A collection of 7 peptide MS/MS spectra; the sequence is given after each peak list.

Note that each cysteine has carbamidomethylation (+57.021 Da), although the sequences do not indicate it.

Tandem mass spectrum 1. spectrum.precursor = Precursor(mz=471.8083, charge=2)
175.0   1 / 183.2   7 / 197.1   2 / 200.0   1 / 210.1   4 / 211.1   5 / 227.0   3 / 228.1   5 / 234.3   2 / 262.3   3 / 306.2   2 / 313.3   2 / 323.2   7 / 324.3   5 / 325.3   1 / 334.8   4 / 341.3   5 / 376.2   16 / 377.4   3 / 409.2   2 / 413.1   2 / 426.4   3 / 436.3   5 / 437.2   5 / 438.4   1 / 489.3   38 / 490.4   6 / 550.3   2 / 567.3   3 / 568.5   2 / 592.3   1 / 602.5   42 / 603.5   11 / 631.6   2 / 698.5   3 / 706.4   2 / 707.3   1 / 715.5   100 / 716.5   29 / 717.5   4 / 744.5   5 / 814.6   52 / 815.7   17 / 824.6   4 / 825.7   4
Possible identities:
1. KVLLLNSR | 99%
Annotation:
175.0   1 "none" / 183.2   7 "none" / 197.1   2 "none" / 200.0   1 "none" / 210.1   4 "none" / 211.1   5 "b2-NH3" / 227.0   3 "none" / 228.1   5 "b2" / 234.3   2 "none" / 262.3   3 "y2" / 306.2   2 "none" / 313.3   2 "a3" / 323.2   7 "b3-H2O" / 324.3   5 "none" / 325.3   1 "none" / 334.8   4 "none" / 341.3   5 "b3" / 376.2   16 "y3" / 377.4   3 "y3 M+1" / 409.2   2 "none" / 413.1   2 "none" / 426.4   3 "a4" / 436.3   5 "b4-H2O" / 437.2   5 "none" / 438.4   1 "none" / 489.3   38 "y4" / 490.4   6 "y4 M+1" / 550.3   2 "none" / 567.3   3 "b5" / 568.5   2 "none" / 592.3   1 "none" / 602.5   42 "y5" / 603.5   11 "y5 M+1" / 631.6   2 "none" / 698.5   3 "y6-NH3" / 706.4   2 "none" / 707.3   1 "none" / 715.5   100 "y6" / 716.5   29 "y6 M+1" / 717.5   4 "none" / 744.5   5 "none" / 814.6   52 "y7" / 815.7   17 "y7 M+1" / 824.6   4 "none" / 825.7   4 "none"

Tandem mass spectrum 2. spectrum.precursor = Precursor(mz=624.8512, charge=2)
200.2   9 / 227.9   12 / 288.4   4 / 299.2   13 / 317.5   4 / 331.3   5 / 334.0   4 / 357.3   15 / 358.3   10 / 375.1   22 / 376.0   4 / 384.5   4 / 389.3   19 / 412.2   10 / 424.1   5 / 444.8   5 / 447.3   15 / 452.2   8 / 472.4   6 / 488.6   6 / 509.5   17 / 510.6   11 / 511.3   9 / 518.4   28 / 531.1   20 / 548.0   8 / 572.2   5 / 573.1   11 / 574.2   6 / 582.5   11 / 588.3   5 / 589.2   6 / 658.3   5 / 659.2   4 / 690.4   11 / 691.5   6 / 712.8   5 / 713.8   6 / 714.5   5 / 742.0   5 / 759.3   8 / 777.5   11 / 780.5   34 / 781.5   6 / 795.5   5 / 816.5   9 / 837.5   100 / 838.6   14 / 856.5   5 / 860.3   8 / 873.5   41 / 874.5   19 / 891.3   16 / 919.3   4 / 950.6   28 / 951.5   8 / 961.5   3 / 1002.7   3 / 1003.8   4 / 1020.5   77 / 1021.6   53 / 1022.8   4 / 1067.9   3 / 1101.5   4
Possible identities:
1. LGQLGYVETIR | 99%
Annotation:
200.2   9 "none" / 227.9   12 "none" / 288.4   4 "y2" / 299.2   13 "b3" / 317.5   4 "none" / 331.3   5 "none" / 334.0   4 "none" / 357.3   15 "none" / 358.3   10 "none" / 375.1   22 "none" / 376.0   4 "none" / 384.5   4 "none" / 389.3   19 "y3" / 412.2   10 "b4" / 424.1   5 "none" / 444.8   5 "none" / 447.3   15 "none" / 452.2   8 "none" / 472.4   6 "none" / 488.6   6 "none" / 509.5   17 "none" / 510.6   11 "none" / 511.3   9 "none" / 518.4   28 "y4" / 531.1   20 "y9-H2O++" / 548.0   8 "none" / 572.2   5 "none" / 573.1   11 "none" / 574.2   6 "none" / 582.5   11 "none" / 588.3   5 "none" / 589.2   6 "none" / 658.3   5 "none" / 659.2   4 "none" / 690.4   11 "none" / 691.5   6 "none" / 712.8   5 "none" / 713.8   6 "none" / 714.5   5 "none" / 742.0   5 "none" / 759.3   8 "none" / 777.5   11 "none" / 780.5   34 "y6" / 781.5   6 "y6 M+1" / 795.5   5 "none" / 816.5   9 "none" / 837.5   100 "y7" / 838.6   14 "y7 M+1" / 856.5   5 "none" / 860.3   8 "none" / 873.5   41 "none" / 874.5   19 "none" / 891.3   16 "none" / 919.3   4 "none" / 950.6   28 "y8" / 951.5   8 "y8 M+1" / 961.5   3 "b9" / 1002.7   3 "none" / 1003.8   4 "none" / 1020.5   77 "none" / 1021.6   53 "none" / 1022.8   4 "none" / 1067.9   3 "none" / 1101.5   4 "none"

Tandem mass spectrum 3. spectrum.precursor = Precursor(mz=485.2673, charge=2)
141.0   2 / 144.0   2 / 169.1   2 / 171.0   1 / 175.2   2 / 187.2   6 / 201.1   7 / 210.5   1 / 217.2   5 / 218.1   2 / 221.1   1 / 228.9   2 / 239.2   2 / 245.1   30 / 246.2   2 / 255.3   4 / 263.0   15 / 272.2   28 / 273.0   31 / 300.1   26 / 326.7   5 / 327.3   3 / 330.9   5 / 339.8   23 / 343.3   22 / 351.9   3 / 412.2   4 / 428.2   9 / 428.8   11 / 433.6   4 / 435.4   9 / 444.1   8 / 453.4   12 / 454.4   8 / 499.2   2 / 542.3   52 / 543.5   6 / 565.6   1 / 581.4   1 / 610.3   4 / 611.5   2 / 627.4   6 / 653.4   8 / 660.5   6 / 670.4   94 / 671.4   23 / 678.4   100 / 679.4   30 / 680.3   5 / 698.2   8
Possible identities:
1. LWQAQAPR | 99%
Annotation:
141.0   2 "none" / 144.0   2 "none" / 169.1   2 "none" / 171.0   1 "none" / 175.2   2 "none" / 187.2   6 "none" / 201.1   7 "none" / 210.5   1 "none" / 217.2   5 "none" / 218.1   2 "none" / 221.1   1 "none" / 228.9   2 "none" / 239.2   2 "none" / 245.1   30 "none" / 246.2   2 "none" / 255.3   4 "y2-NH3" / 263.0   15 "none" / 272.2   28 "y2 or a2" / 273.0   31 "none" / 300.1   26 "b2" / 326.7   5 "none" / 327.3   3 "none" / 330.9   5 "none" / 339.8   23 "none" / 343.3   22 "y3" / 351.9   3 "none" / 412.2   4 "none" / 428.2   9 "b3" / 428.8   11 "y7++" / 433.6   4 "none" / 435.4   9 "none" / 444.1   8 "none" / 453.4   12 "none" / 454.4   8 "none" / 499.2   2 "b4" / 542.3   52 "y5" / 543.5   6 "y5 M+1" / 565.6   1 "none" / 581.4   1 "none" / 610.3   4 "b5-NH3" / 611.5   2 "b5-NH3 M+1" / 627.4   6 "b5" / 653.4   8 "y6-NH3" / 660.5   6 "none" / 670.4   94 "y6" / 671.4   23 "y6 M+1" / 678.4   100 "none" / 679.4   30 "none" / 680.3   5 "none" / 698.2   8 "b6"

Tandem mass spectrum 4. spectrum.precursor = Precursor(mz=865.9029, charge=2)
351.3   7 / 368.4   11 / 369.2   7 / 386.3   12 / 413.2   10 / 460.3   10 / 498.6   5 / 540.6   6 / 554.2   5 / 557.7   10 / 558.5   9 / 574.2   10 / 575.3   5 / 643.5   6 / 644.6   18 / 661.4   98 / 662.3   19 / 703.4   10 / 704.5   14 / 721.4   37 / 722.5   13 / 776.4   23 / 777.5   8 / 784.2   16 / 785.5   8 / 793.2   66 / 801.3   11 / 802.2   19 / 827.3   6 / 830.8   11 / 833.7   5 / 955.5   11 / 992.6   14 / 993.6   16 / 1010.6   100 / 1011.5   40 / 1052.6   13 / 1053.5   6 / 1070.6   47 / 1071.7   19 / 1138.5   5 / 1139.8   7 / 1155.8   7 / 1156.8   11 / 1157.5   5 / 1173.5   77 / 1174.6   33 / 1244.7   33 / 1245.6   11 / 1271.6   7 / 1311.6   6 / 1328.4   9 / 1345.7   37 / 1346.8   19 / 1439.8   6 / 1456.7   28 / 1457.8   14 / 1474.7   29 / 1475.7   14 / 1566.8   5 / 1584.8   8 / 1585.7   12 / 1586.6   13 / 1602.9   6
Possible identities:
1. KQETAYFSDSNGQQK | 99%
Annotation:
351.3   7 "none" / 368.4   11 "none" / 369.2   7 "none" / 386.3   12 "b3" / 413.2   10 "none" / 460.3   10 "y4" / 498.6   5 "none" / 540.6   6 "none" / 554.2   5 "none" / 557.7   10 "none" / 558.5   9 "none" / 574.2   10 "y5" / 575.3   5 "none" / 643.5   6 "y6-H2O" / 644.6   18 "none" / 661.4   98 "y6" / 662.3   19 "y6 M+1" / 703.4   10 "b6-H2O" / 704.5   14 "b6-NH3" / 721.4   37 "b6" / 722.5   13 "b6 M+1" / 776.4   23 "y7" / 777.5   8 "y7 M+1" / 784.2   16 "none" / 785.5   8 "none" / 793.2   66 "b14++ or y14-H2O++" / 801.3   11 "none" / 802.2   19 "y14++" / 827.3   6 "none" / 830.8   11 "none" / 833.7   5 "none" / 955.5   11 "b8" / 992.6   14 "none" / 993.6   16 "y9-NH3" / 1010.6   100 "y9" / 1011.5   40 "y9 M+1" / 1052.6   13 "b9-H2O" / 1053.5   6 "none" / 1070.6   47 "b9" / 1071.7   19 "b9 M+1" / 1138.5   5 "none" / 1139.8   7 "none" / 1155.8   7 "none" / 1156.8   11 "none" / 1157.5   5 "b10" / 1173.5   77 "y10" / 1174.6   33 "y10 M+1" / 1244.7   33 "y11" / 1245.6   11 "y11 M+1" / 1271.6   7 "b11" / 1311.6   6 "b12-NH3" / 1328.4   9 "none" / 1345.7   37 "y12" / 1346.8   19 "y12 M+1" / 1439.8   6 "b13-NH3" / 1456.7   28 "b13" / 1457.8   14 "b13 M+1" / 1474.7   29 "y13" / 1475.7   14 "y13 M+1" / 1566.8   5 "b14-H2O" / 1584.8   8 "none" / 1585.7   12 "y14-NH3" / 1586.6   13 "y14-NH3 M+1" / 1602.9   6 "y14"

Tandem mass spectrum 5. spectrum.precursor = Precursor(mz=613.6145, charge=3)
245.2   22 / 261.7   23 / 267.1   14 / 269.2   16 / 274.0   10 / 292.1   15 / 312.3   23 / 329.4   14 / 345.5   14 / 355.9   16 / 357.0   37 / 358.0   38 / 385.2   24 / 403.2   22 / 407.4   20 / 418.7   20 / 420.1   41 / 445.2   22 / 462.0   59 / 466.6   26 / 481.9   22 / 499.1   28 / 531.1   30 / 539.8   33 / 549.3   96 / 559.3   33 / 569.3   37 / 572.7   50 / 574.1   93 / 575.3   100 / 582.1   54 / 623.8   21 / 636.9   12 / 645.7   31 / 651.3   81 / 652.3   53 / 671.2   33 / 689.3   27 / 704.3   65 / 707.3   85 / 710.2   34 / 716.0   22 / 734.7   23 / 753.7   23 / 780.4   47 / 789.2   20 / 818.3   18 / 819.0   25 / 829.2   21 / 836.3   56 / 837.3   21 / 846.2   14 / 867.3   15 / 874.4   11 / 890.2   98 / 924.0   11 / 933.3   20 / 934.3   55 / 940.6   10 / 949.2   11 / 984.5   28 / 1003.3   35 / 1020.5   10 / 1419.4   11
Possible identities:
1. GQYILEGEIESAESANE | 99%
Annotation:
245.2   22 "none" / 261.7   23 "none" / 267.1   14 "none" / 269.2   16 "none" / 274.0   10 "none" / 292.1   15 "none" / 312.3   23 "none" / 329.4   14 "none" / 345.5   14 "none" / 355.9   16 "none" / 357.0   37 "none" / 358.0   38 "none" / 385.2   24 "none" / 403.2   22 "none" / 407.4   20 "none" / 418.7   20 "none" / 420.1   41 "y4" / 445.2   22 "b4-NH3" / 462.0   59 "b4" / 466.6   26 "none" / 481.9   22 "none" / 499.1   28 "none" / 531.1   30 "none" / 539.8   33 "none" / 549.3   96 "y5" / 559.3   33 "none" / 569.3   37 "none" / 572.7   50 "none" / 574.1   93 "none" / 575.3   100 "b5" / 582.1   54 "none" / 623.8   21 "none" / 636.9   12 "b12-H2O++" / 645.7   31 "b12++" / 651.3   81 "none" / 652.3   53 "none" / 671.2   33 "none" / 689.3   27 "y7-H2O" / 704.3   65 "b6" / 707.3   85 "y7" / 710.2   34 "b13++" / 716.0   22 "none" / 734.7   23 "none" / 753.7   23 "b14++" / 780.4   47 "b15-H2O++" / 789.2   20 "b15++" / 818.3   18 "none" / 819.0   25 "none" / 829.2   21 "none" / 836.3   56 "y8" / 837.3   21 "y8 M+1" / 846.2   14 "b16++" / 867.3   15 "none" / 874.4   11 "none" / 890.2   98 "b8" / 924.0   11 "none" / 933.3   20 "none" / 934.3   55 "none" / 940.6   10 "none" / 949.2   11 "y9" / 984.5   28 "none" / 1003.3   35 "b9" / 1020.5   10 "none" / 1419.4   11 "none"

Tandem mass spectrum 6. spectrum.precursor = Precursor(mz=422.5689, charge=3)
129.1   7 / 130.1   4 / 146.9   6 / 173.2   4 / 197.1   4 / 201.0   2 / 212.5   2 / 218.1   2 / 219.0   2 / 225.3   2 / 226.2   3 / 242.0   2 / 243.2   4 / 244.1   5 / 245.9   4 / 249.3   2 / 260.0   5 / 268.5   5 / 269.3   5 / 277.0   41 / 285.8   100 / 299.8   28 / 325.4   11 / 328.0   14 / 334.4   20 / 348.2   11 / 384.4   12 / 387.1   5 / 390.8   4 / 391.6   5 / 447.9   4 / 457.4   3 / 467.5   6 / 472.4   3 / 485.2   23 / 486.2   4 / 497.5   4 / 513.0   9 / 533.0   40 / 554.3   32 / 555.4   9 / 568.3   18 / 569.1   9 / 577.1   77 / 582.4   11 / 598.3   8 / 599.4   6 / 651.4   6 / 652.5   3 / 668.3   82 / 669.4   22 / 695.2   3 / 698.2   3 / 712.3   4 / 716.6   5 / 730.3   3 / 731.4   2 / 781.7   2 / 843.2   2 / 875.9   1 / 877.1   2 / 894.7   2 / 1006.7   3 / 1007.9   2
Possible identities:
1. IKNEINMYIK | 99%
Annotation:
129.1   7 "y1-H2O" / 130.1   4 "none" / 146.9   6 "y1" / 173.2   4 "none" / 197.1   4 "none" / 201.0   2 "none" / 212.5   2 "none" / 218.1   2 "none" / 219.0   2 "none" / 225.3   2 "none" / 226.2   3 "none" / 242.0   2 "none" / 243.2   4 "none" / 244.1   5 "none" / 245.9   4 "none" / 249.3   2 "none" / 260.0   5 "y2" / 268.5   5 "none" / 269.3   5 "none" / 277.0   41 "none" / 285.8   100 "none" / 299.8   28 "b5++" / 325.4   11 "none" / 328.0   14 "a3" / 334.4   20 "y5++" / 348.2   11 "b6-NH3++ or b6-H2O++" / 384.4   12 "none" / 387.1   5 "none" / 390.8   4 "none" / 391.6   5 "none" / 447.9   4 "none" / 457.4   3 "none" / 467.5   6 "none" / 472.4   3 "none" / 485.2   23 "b4" / 486.2   4 "b4 M+1" / 497.5   4 "none" / 513.0   9 "y8++" / 533.0   40 "none" / 554.3   32 "y4" / 555.4   9 "y4 M+1" / 568.3   18 "none" / 569.1   9 "none" / 577.1   77 "y9++" / 582.4   11 "none" / 598.3   8 "b5" / 599.4   6 "none" / 651.4   6 "none" / 652.5   3 "none" / 668.3   82 "y5" / 669.4   22 "y5 M+1" / 695.2   3 "none" / 698.2   3 "none" / 712.3   4 "b6" / 716.6   5 "none" / 730.3   3 "none" / 731.4   2 "none" / 781.7   2 "none" / 843.2   2 "none" / 875.9   1 "none" / 877.1   2 "none" / 894.7   2 "none" / 1006.7   3 "none" / 1007.9   2 "none"

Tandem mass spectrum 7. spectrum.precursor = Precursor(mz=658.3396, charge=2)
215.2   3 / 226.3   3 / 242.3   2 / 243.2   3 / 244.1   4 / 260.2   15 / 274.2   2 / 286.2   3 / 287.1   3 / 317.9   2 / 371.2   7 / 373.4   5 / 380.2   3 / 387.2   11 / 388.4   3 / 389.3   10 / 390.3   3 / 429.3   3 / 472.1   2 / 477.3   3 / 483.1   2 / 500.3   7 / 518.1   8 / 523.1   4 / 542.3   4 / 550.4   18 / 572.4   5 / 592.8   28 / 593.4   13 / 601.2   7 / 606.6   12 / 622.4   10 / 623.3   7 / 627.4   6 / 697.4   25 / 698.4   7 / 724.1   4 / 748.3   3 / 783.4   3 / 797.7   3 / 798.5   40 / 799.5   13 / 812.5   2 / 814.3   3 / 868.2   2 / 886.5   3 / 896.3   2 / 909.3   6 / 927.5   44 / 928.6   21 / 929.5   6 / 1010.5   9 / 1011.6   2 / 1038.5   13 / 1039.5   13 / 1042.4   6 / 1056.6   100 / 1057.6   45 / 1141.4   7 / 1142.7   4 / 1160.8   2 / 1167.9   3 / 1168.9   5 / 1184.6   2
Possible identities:
1. MKEETFYLVR | 99%
Annotation:
215.2   3 "none" / 226.3   3 "none" / 242.3   2 "b2-H2O" / 243.2   3 "b2-NH3" / 244.1   4 "none" / 260.2   15 "b2" / 274.2   2 "y2" / 286.2   3 "none" / 287.1   3 "none" / 317.9   2 "none" / 371.2   7 "b3-H2O" / 373.4   5 "none" / 380.2   3 "none" / 387.2   11 "y3" / 388.4   3 "y3 M+1" / 389.3   10 "b3" / 390.3   3 "b3 M+1" / 429.3   3 "none" / 472.1   2 "none" / 477.3   3 "none" / 483.1   2 "none" / 500.3   7 "b4-H2O" / 518.1   8 "none" / 523.1   4 "none" / 542.3   4 "none" / 550.4   18 "y4" / 572.4   5 "none" / 592.8   28 "y9++" / 593.4   13 "none" / 601.2   7 "b5-H2O" / 606.6   12 "none" / 622.4   10 "none" / 623.3   7 "none" / 627.4   6 "none" / 697.4   25 "y5" / 698.4   7 "y5 M+1" / 724.1   4 "none" / 748.3   3 "b6-H2O" / 783.4   3 "none" / 797.7   3 "none" / 798.5   40 "y6" / 799.5   13 "y6 M+1" / 812.5   2 "none" / 814.3   3 "none" / 868.2   2 "none" / 886.5   3 "none" / 896.3   2 "none" / 909.3   6 "none" / 927.5   44 "y7" / 928.6   21 "y7 M+1" / 929.5   6 "none" / 1010.5   9 "none" / 1011.6   2 "none" / 1038.5   13 "y8-H2O" / 1039.5   13 "none" / 1042.4   6 "none" / 1056.6   100 "y8" / 1057.6   45 "y8 M+1" / 1141.4   7 "none" / 1142.7   4 "none" / 1160.8   2 "none" / 1167.9   3 "none" / 1168.9   5 "none" / 1184.6   2 "y9"

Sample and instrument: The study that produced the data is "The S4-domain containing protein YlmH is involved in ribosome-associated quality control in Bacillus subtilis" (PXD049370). The analysed material came from Bacillus subtilis subsp. subtilis str. 168. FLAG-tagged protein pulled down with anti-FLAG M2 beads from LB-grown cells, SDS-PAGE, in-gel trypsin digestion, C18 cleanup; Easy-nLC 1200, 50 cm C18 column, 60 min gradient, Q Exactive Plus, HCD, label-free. Digestion of the proteins employed trypsin. Measurements were performed with Q Exactive Plus as the instrument. Fragments were measured at unit resolution, so match them within 0.5 m/z.